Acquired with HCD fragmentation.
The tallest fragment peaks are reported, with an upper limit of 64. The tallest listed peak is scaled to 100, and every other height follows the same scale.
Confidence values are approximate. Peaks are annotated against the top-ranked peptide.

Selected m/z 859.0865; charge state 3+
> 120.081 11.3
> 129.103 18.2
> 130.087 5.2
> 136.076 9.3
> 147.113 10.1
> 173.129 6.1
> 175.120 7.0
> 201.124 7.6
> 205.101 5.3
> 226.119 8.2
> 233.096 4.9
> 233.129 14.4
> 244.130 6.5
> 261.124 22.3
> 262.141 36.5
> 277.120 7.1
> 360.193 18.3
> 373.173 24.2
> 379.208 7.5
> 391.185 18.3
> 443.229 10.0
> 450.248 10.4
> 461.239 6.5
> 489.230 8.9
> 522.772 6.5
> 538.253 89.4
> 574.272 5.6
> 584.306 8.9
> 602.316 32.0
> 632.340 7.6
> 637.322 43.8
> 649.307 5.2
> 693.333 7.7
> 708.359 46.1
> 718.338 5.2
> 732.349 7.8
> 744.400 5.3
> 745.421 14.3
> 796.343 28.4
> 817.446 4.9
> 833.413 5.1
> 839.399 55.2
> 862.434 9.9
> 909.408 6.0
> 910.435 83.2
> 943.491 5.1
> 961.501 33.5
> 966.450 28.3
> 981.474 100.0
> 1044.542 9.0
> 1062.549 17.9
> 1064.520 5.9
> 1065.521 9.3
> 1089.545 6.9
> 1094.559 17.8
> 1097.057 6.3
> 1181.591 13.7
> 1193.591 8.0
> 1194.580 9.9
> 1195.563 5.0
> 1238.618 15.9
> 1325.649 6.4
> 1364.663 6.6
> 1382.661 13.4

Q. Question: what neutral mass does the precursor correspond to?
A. 2574.238 Da. Working: subtract the proton mass 1.00728 from the m/z, then multiply by 3.

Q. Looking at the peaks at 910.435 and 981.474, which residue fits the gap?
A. A residue mass of 71.037, that of alanine (A), matches the observed gap of 71.039.

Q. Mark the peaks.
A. 981.474 is y9, 538.253 is y4, 910.435 is y8, 839.399 is y7, 708.359 is y6, 637.322 is y5, 262.141 is y2, 961.501 is b9, 602.316 is b6, 373.173 is y3-H2O, 261.124 is int. PY, 360.193 is int. PYV, 391.185 is y3, 129.103 is y1-H2O, 1062.549 is b10, 1094.559 is y10, 1238.618 is y12, 233.129 is int. PY-CO, 1181.591 is y11, 1382.661 is y14, 120.081 is F immonium, 147.113 is y1, 862.434 is b8, 136.076 is Y immonium, 1044.542 is b10-H2O, 489.230 is b5, 584.306 is b6-H2O, 1193.591 is b11, 732.349 is b15-H2O^2, 201.124 is int. VT, 277.120 is int. FE, 1364.663 is y14-H2O, 461.239 is a5, 522.772 is b10-H2O^2, 244.130 is y2-H2O, 1325.649 is y13, 173.129 is int. VT-CO, 205.101 is int. TM-CO, 130.087 is y1-NH3, 649.307 is int. PYVTMG, 943.491 is b9-H2O, 833.413 is b17^2, 233.096 is int. TM

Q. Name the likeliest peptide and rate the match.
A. GSTDKLPYVTMGSGSLAAMAVFEDK
Chance of being right: 0.99

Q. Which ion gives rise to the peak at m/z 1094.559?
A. Peak m/z 1094.559 -> y10: the last 10 residues (LAAMAVFEDK), charge 1+.